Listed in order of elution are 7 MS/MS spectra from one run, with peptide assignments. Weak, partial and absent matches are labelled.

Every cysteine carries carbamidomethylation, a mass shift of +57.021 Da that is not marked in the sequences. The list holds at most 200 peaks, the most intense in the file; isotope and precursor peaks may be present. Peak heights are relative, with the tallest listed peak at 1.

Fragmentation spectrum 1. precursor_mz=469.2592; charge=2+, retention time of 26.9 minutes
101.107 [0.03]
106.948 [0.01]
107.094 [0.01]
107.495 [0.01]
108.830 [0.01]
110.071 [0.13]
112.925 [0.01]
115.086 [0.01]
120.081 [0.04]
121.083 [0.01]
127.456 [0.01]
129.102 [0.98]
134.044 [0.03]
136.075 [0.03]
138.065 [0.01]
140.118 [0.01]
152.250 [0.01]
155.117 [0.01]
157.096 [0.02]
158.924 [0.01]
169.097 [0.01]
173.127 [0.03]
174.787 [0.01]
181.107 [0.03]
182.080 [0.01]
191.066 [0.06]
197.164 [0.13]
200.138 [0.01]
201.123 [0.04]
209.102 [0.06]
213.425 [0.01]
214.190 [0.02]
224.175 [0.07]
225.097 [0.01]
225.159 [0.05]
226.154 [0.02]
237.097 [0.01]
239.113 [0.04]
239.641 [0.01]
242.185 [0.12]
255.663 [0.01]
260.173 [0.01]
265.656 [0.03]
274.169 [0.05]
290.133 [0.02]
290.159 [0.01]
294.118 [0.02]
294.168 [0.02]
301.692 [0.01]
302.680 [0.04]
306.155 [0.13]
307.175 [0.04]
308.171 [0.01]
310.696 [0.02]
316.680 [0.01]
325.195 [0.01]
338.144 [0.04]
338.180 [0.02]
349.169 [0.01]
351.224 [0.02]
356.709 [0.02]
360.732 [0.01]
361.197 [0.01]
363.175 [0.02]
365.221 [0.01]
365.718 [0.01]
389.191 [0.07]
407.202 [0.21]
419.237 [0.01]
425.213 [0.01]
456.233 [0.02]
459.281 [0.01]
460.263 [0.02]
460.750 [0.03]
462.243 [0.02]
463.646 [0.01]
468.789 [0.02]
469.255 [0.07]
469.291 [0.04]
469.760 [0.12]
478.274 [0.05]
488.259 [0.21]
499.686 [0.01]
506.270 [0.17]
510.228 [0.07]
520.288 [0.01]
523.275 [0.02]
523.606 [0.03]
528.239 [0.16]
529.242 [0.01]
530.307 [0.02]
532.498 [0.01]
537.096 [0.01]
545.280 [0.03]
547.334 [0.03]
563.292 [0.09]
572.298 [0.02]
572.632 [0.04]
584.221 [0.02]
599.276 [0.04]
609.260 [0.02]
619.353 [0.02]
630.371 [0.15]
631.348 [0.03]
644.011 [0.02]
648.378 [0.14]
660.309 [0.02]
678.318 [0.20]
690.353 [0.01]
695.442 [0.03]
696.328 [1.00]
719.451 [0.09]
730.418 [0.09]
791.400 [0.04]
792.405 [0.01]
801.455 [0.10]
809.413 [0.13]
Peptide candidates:
  KLPAHTVGD [99%]
Elemental formula: C41H68N12O13
Protein: Progranulin (GRN, P28799)
Fragment assignments:
ion	m/z
a1	101.11
H immonium	110.07
int VG-28	129.10
y1	134.04
int VG	157.10
int PA	169.10
int TV-28	173.13
int AH-28	181.11
y2	191.07
int TV	201.12
int AH	209.10
a2	214.19
b2-18	224.18
b2-17	225.16
int HT	239.11
b2	242.19
b5-17^2	265.66
b5^2	274.17
y3	290.13
int PAH	306.16
int HTV	338.18
b7-18^2	365.22
b7-17^2	365.72
int PAHT	407.20
int LPAH	419.24
precursor^2	469.26
int PAHTV	506.27
y5-18	510.23
y5	528.24
y5 isotope	529.24
b5-17	530.31
b5	547.33
int PAHTVG	563.29
y6	599.28
b6-18	630.37
b6-17	631.35
b6	648.38
y7-18	678.32
y7	696.33
b7-17	730.42
y8-18	791.40
y8-18 isotope	792.41
y8	809.41

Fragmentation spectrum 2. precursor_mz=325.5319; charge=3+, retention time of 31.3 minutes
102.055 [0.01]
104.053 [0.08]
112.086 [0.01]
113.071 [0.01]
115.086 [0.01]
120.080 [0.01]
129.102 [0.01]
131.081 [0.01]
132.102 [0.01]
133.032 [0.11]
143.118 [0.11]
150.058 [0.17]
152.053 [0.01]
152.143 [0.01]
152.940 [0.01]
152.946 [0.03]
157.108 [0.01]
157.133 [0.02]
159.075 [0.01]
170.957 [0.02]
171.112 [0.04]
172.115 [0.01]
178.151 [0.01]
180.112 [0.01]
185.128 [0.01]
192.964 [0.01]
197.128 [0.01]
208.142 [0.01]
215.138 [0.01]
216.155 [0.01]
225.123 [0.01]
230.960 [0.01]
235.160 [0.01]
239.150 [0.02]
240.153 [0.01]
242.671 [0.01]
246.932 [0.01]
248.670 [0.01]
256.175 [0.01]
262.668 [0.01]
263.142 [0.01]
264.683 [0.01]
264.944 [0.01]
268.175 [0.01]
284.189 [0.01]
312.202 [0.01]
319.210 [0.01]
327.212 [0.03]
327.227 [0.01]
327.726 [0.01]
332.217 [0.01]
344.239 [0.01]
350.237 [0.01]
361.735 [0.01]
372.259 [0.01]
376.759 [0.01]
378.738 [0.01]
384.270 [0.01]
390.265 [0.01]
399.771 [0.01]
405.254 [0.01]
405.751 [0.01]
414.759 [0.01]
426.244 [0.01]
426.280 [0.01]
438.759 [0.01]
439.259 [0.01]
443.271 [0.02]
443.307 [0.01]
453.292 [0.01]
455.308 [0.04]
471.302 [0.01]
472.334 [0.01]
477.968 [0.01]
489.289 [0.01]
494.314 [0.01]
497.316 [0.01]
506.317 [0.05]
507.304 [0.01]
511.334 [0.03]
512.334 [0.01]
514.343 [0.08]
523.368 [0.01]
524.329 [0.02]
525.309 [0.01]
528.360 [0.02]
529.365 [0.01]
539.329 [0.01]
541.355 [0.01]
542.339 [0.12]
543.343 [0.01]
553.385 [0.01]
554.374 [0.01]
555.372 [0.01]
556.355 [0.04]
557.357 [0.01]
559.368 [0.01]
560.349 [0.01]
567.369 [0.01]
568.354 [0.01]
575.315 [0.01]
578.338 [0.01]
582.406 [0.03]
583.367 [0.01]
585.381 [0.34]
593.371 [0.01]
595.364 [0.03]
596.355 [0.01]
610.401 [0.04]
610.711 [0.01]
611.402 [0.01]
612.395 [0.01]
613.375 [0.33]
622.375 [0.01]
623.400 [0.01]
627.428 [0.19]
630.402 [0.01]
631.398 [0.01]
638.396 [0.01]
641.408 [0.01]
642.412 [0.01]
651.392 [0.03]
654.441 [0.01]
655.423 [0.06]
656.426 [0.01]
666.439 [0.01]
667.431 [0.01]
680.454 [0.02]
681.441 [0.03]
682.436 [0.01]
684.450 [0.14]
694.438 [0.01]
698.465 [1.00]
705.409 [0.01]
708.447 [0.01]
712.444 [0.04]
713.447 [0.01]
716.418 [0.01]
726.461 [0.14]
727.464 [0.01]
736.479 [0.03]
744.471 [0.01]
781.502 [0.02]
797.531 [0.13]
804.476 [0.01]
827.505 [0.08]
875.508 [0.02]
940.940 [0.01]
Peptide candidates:
  VAVRKSAIM [65%]
  AVRKSAIMV [25%]
The evidence is split between these peptides.
Fragment assignments for the leading candidate:
ion	m/z
M immonium	104.05
R-17 immonium	112.09
a2	143.12
y1	150.06
b2	171.11
b2 isotope	172.12
y2	263.14
b6-18^2	312.20
b4	426.28
b5	554.37
b6-18	623.40
b6	641.41
b6 isotope	642.41
a7	684.45
b7-18	694.44
y6	705.41
b7	712.44
b7 isotope	713.45
y7	804.48
y8	875.51

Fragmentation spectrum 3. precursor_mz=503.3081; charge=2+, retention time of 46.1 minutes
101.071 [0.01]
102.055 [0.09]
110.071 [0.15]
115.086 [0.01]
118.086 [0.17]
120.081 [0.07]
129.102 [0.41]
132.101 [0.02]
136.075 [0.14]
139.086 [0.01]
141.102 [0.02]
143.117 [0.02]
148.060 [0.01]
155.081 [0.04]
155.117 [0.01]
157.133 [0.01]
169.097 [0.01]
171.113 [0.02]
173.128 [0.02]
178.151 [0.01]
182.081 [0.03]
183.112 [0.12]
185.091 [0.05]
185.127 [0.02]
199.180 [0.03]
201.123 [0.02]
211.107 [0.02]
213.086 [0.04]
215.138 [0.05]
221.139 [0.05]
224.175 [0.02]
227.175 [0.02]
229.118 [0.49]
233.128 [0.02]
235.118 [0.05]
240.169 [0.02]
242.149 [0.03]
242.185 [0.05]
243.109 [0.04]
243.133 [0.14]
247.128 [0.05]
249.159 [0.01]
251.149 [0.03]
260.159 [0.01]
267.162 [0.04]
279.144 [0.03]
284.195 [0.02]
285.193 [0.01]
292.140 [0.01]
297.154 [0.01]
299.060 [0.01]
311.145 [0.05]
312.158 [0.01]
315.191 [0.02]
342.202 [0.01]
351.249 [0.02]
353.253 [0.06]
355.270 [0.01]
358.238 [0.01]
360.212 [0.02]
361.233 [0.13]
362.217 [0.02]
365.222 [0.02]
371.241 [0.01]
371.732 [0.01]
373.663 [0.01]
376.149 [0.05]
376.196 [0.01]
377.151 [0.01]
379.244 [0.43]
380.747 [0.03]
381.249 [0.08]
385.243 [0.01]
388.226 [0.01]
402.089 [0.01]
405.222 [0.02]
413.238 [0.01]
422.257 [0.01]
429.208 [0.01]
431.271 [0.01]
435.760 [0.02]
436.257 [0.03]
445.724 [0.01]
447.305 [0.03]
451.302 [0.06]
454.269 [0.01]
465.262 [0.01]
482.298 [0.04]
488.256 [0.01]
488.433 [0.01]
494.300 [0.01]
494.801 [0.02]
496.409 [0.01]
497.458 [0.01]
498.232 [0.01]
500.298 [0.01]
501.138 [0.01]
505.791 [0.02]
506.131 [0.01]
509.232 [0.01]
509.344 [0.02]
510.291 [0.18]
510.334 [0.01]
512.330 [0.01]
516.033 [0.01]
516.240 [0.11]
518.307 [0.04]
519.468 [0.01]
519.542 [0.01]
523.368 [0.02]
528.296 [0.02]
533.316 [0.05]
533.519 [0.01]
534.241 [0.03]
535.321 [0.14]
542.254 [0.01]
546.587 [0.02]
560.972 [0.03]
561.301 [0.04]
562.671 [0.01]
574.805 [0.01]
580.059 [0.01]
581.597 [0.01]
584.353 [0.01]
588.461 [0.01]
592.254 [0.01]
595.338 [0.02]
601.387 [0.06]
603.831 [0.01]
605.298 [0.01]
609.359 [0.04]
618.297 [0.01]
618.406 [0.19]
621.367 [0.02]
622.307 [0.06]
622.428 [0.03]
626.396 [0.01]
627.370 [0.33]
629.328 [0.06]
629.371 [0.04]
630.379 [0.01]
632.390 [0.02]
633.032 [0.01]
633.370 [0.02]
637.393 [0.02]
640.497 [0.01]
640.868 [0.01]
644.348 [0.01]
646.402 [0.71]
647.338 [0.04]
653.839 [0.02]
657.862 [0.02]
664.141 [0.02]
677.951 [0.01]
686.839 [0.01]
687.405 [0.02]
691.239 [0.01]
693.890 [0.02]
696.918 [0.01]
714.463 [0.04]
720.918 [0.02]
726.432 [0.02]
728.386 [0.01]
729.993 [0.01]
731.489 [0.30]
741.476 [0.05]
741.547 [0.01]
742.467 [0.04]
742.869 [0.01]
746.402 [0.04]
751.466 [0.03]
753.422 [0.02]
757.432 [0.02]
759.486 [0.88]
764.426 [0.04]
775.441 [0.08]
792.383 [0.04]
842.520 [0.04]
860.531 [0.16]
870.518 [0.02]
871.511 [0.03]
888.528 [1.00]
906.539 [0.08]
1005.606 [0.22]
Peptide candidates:
  KLHPGLLEV [99%]
Elemental formula: C47H80N12O12
Protein: Torsin-3A (TOR3A, Q9H497)
Fragment assignments:
ion	m/z
E immonium	102.06
H immonium	110.07
y1	118.09
int GL-28	143.12
int PG	155.08
int GL	171.11
int LL-28	199.18
int LE-28	215.14
b2-18	224.18
int LL	227.18
y2-18	229.12
int HP	235.12
b2	242.19
int LE	243.13
y2	247.13
int LH	251.15
b5^2	267.16
int GLL	284.20
int HPG	292.14
b6-17^2	315.19
y3-18	342.20
a3	351.25
y3	360.21
b3-18	361.23
b3-17	362.22
b7-18^2	371.24
b7-17^2	371.73
b3	379.24
int PGLL	381.25
int LHPG	405.22
int GLLE	413.24
b8-18^2	435.76
b8-17^2	436.26
precursor-18^2	494.30
int PGLLE	510.29
b5	533.32
y6-18	609.36
a6	618.41
y6	627.37
b6-17	629.37
b6-17 isotope	630.38
b6	646.40
a7	731.49
b7-18	741.48
b7	759.49
y7	764.43
a8	860.53
b8-18	870.52
b8	888.53
precursor	1005.61
Probable co-eluting peptide: DPYLSSVSH, charge 2, m/z 502.74; its peaks: b2 213.09, y2 243.11, b3 376.15, y4 429.21, y5 516.24, y7 792.38

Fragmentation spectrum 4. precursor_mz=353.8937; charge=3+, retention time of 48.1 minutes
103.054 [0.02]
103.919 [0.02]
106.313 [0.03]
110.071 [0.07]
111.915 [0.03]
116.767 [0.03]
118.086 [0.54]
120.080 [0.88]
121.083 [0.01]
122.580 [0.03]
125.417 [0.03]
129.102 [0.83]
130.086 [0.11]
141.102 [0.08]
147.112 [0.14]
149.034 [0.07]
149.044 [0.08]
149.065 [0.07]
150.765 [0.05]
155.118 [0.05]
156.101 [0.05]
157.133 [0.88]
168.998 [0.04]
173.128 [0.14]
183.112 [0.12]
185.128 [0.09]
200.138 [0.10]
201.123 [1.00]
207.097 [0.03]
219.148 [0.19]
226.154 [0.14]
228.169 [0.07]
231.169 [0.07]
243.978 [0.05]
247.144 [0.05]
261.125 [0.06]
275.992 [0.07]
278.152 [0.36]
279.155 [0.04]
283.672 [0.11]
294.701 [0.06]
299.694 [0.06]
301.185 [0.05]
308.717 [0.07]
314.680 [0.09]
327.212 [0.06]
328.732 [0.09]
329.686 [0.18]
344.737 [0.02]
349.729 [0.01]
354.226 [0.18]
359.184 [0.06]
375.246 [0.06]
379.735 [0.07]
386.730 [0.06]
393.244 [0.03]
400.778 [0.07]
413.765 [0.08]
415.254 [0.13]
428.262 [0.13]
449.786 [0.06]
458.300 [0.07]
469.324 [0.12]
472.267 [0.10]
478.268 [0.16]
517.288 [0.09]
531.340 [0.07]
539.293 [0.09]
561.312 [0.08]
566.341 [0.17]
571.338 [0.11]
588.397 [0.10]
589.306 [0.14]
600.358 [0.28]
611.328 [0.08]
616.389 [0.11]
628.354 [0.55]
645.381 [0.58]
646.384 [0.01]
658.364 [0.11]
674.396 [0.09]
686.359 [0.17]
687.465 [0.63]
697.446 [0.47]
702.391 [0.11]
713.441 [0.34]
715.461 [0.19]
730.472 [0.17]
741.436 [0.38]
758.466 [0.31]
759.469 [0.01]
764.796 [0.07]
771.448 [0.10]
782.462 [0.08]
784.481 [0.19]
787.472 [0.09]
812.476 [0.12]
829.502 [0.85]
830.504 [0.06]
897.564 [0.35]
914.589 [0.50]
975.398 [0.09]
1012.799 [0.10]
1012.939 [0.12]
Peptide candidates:
  ALKRFVNLV [99%]
Elemental formula: C50H86N14O11
Protein: Sorting nexin-8 (SNX8, Q9Y5X2)
Fragment assignments:
ion	m/z
y1	118.09
F immonium	120.08
F immonium isotope	121.08
a2	157.13
b2	185.13
y2	231.17
b5-18^2	299.69
b7^2	415.25
b4	469.32
int RFVN	517.29
int KRFV	531.34
a5	588.40
b5	616.39
a6	687.47
b6-18	697.45
b6	715.46
b7-17	812.48
b7	829.50
b7 isotope	830.50

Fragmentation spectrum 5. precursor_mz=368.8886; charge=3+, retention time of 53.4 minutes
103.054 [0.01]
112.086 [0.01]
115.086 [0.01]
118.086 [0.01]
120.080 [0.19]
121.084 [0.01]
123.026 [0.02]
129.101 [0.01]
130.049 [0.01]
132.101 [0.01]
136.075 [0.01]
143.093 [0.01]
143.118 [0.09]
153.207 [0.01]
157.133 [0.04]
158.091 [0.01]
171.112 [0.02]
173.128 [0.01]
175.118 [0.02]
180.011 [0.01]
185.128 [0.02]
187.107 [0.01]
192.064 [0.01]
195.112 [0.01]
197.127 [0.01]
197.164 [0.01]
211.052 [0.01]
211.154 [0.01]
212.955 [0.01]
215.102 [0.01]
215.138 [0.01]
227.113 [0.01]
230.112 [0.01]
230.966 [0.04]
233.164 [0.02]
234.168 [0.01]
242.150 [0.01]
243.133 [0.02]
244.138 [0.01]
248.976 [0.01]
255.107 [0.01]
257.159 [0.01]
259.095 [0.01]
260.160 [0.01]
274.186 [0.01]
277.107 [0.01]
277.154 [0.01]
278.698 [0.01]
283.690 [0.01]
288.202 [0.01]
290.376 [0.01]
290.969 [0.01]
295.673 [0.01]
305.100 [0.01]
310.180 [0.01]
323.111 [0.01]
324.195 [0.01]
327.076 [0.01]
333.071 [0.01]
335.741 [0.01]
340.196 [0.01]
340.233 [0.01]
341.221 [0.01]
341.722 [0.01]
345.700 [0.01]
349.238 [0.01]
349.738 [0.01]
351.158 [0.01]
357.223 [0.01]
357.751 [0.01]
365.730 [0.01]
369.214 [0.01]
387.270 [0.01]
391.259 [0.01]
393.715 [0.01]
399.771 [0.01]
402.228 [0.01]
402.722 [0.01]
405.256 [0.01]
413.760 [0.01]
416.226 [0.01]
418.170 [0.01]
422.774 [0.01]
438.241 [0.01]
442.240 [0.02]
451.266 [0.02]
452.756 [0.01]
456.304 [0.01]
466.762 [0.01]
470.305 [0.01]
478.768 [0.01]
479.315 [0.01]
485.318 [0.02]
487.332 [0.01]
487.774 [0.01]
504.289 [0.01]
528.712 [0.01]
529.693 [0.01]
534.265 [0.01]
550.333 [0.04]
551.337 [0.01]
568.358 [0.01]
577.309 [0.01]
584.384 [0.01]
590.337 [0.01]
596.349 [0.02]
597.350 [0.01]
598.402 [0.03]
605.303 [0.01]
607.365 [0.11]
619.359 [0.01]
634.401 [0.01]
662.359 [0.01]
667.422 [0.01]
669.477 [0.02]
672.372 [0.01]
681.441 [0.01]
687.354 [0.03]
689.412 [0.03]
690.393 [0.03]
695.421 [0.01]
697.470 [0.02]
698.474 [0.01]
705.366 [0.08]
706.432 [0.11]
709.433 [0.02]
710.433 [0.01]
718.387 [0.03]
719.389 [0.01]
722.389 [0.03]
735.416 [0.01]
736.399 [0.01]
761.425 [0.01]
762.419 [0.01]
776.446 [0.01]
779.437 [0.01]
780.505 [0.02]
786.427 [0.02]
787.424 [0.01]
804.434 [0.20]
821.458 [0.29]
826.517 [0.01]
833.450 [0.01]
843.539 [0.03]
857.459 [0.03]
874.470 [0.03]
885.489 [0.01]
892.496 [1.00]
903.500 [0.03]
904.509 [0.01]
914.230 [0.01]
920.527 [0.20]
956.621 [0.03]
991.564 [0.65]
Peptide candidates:
  IAVDRYLRV [99%]
Elemental formula: C50H85N15O13
Fragment assignments:
ion	m/z
R-17 immonium	112.09
y1	118.09
Y immonium	136.08
int AV-28	143.12
a2	157.13
int AV	171.11
b2	185.13
int VD-28	187.11
int VD	215.10
y2-17	257.16
y2	274.19
int YL	277.15
y3	387.27
y6-18^2	402.23
y6-17^2	402.72
int AVDR	442.24
y8-17^2	487.77
int VDRY	534.27
y4	550.33
y4 isotope	551.34
y5-17	689.41
a6	690.39
y5	706.43
b6	718.39
b6 isotope	719.39
y6-17	804.43
y6	821.46
y7-17	903.50
y7-17 isotope	904.51
y7	920.53
y8	991.56

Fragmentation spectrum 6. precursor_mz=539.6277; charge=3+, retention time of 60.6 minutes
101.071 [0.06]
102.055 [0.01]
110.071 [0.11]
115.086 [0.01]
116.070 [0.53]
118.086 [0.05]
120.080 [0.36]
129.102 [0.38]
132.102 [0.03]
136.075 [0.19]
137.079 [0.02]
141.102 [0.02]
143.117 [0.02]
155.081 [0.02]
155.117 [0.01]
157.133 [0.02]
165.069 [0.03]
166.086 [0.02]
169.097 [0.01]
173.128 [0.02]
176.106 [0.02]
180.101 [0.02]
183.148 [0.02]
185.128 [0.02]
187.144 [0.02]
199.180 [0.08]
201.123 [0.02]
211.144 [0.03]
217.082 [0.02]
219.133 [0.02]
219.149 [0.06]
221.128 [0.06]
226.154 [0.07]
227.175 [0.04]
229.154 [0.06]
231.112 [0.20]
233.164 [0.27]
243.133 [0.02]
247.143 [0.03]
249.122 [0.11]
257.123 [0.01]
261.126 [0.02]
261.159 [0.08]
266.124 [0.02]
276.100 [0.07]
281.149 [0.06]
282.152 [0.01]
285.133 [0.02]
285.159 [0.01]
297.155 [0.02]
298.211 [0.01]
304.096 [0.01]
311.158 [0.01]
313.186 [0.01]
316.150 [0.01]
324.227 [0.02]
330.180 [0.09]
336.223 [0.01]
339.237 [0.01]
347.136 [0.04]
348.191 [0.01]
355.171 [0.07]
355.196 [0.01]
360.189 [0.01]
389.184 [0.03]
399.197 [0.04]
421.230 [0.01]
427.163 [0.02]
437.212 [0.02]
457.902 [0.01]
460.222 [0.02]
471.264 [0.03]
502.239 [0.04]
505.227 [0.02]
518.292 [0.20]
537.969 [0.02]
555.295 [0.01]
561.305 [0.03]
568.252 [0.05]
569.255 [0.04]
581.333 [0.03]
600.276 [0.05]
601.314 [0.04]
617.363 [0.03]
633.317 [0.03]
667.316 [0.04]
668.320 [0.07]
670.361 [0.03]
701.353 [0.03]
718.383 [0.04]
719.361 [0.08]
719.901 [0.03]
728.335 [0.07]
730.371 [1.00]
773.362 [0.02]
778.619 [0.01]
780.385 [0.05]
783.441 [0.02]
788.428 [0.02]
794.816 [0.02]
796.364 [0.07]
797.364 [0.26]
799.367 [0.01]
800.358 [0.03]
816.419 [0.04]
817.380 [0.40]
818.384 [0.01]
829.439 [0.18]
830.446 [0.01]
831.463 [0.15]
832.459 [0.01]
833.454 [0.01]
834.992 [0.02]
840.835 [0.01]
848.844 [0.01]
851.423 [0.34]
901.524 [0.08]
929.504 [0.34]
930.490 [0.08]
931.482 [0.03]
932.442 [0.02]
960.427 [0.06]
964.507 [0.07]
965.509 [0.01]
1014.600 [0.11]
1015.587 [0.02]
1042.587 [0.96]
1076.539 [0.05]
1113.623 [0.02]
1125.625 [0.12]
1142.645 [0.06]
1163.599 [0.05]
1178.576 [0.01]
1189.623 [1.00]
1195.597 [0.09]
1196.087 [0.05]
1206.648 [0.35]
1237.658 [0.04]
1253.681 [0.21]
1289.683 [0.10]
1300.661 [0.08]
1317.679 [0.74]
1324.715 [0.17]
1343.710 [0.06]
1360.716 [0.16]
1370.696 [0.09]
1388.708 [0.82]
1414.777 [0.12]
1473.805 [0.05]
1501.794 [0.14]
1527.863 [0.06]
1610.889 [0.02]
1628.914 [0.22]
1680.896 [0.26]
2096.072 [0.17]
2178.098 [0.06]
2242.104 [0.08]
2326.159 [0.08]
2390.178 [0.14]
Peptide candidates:
  KMRMATPLLM(ox)QALP [99%]
Elemental formula: C70H125N19O18S3
Protein: HLA class II histocompatibility antigen gamma chain (CD74, P04233)
Fragment assignments:
ion	m/z
Q immonium	101.07
y1	116.07
y2-18	211.14
y2	229.15
int QAL	313.19
int PLL	324.23
int M(ox)QA	347.14
b6^2	360.19
int LM(ox)Q	389.18
int LM(ox)QA	460.22
int PLLM(ox)	471.26
precursor-64^3	518.29
y12-18^2	670.36
b6-18	701.35
b6	719.36
a7	788.43
b7	816.42
b8	929.50
b9	1042.59
b10-64	1125.63
b10	1189.62
b11-64	1253.68
a11	1289.68
b11-17	1300.66
b11	1317.68
b12-64	1324.72
a12	1360.72
b12-18	1370.70
b12	1388.71
a13	1473.81
b13	1501.79

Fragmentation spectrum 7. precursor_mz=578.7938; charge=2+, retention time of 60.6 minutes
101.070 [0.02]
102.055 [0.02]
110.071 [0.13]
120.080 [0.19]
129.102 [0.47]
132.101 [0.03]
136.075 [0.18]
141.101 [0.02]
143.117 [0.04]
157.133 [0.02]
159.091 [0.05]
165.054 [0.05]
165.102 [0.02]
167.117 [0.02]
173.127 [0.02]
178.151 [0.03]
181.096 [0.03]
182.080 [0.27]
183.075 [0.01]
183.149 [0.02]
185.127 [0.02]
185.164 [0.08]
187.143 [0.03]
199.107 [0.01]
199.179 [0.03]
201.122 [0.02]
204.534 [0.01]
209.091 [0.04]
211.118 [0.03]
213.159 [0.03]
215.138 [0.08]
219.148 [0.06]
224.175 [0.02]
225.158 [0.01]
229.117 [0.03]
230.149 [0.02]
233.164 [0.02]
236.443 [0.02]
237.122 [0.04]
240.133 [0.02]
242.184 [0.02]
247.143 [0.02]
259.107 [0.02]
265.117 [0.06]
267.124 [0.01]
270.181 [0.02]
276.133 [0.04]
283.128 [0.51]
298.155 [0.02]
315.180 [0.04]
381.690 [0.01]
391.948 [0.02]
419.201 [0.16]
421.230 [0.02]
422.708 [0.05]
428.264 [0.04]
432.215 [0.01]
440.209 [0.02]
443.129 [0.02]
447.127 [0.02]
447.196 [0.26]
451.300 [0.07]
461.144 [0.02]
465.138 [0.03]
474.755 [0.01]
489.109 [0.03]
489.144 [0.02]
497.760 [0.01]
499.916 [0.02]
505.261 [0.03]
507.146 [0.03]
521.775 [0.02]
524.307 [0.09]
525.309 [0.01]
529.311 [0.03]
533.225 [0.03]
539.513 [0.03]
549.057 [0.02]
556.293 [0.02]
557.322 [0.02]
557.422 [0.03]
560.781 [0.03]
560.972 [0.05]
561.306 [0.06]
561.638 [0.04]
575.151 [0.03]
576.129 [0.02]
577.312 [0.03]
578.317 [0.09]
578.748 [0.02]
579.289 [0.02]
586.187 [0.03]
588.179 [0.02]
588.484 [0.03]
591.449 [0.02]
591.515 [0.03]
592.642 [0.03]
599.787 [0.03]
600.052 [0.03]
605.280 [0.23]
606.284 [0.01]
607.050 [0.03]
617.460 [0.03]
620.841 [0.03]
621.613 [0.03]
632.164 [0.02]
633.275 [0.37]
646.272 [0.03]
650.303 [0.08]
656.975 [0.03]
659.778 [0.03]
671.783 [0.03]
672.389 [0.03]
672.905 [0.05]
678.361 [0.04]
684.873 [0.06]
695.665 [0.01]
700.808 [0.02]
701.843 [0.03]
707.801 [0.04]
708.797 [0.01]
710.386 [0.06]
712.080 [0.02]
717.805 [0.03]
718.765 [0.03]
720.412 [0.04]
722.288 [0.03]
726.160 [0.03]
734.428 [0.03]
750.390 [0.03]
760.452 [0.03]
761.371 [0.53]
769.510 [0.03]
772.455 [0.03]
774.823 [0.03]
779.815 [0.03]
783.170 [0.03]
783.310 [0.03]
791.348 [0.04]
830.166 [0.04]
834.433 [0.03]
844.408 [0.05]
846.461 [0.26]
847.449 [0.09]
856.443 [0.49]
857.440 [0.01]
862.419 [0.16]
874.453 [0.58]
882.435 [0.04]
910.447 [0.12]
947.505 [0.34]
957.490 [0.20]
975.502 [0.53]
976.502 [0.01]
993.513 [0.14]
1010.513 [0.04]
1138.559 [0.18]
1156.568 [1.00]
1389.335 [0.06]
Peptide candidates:
  (pyro)-QPTHWKITY [99%]
Elemental formula: C56H77N13O14
Protein: GDP-fucose protein O-fucosyltransferase 2 (POFUT2, Q9Y2G5)
Fragment assignments:
ion	m/z
Q immonium	101.07
H immonium	110.07
Y immonium	136.08
W immonium	159.09
a2	181.10
y1	182.08
int IT-28	187.14
int PT	199.11
b2	209.09
int IT	215.14
int KI	242.18
y2-18	265.12
y2	283.13
int WK	315.18
a4	419.20
int WKI	428.26
b4	447.20
y4	524.31
y4 isotope	525.31
int WKIT	529.31
a5	605.28
a5 isotope	606.28
b5	633.28
y5	710.39
b6	761.37
a7	846.46
y6	847.45
b7-18	856.44
b7-18 isotope	857.44
b7	874.45
a8	947.51
b8-18	957.49
b8	975.50
b8 isotope	976.50
precursor	1156.57

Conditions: Sample conditions: organism: Homo sapiens infected with Mycobacterium bovis BCG; strain: THP-1; material: macrophage-like cells (PMA-differentiated); treatment: infection with BCG-GFP; extract: HLA class I-bound peptides (W6/32 immunoprecipitation); fraction: pooled even HPLC fractions. The experiment did not involve protease digestion of the sample. Run on Orbitrap Fusion Lumos.